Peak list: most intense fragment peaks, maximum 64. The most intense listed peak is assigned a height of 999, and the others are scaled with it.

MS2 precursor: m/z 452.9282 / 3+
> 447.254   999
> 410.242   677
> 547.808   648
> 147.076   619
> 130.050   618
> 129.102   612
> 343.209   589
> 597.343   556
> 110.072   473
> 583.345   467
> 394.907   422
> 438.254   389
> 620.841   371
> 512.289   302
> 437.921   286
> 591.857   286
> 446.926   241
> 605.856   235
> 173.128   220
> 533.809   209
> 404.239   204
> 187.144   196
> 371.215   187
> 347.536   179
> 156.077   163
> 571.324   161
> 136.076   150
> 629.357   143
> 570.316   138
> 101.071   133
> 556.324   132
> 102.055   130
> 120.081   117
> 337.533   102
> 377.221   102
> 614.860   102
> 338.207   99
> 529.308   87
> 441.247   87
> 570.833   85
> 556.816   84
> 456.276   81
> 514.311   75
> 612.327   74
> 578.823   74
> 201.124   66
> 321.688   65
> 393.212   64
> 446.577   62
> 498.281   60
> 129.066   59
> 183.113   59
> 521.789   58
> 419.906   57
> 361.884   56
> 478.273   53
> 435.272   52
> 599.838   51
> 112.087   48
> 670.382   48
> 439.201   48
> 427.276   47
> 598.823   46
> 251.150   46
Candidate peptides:
- VTERRLREAVQ (confident)
Modified residues: none
Chemical formula: C56H101N21O18
Precursor error: -0.4 ppm
Bonds covered: 7 of 10
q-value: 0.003
Neutral mass: 1355.763 Da
Assigned peaks: 147.076: y1; 514.311: y8++; 343.209: y8+++; 629.357: y10++; 419.906: y10+++; 201.124: b2; 321.688: b5++; 456.276: b7++; 556.324: b9++; 605.856: b10++; 129.066: y1-H2O; 130.050: y1-NH3; 570.316: y9-NH3++; 620.841: y10-NH3++; 183.113: b2-H2O; 512.289: b8-NH3++; 547.808: b9-NH3++; 597.343: b10-NH3++; 173.128: a2; 446.926: p-H2O+++; 447.254: p-NH3+++; 101.071: imm. Q; 102.055: imm. E; 112.087: imm. R-NH3

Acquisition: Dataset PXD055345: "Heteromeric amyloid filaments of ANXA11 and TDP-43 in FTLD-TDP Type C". This one is from Homo sapiens. Sample details: material: prefrontal cortex, sarkosyl-insoluble filament extract; clinical group: FTLD-TDP type C; extract: sarkosyl-insoluble, chymotrypsin digest; fraction: 2. Digestion enzyme: chymotrypsin. MS2 spectra: HCD, acquired on Q Exactive Plus.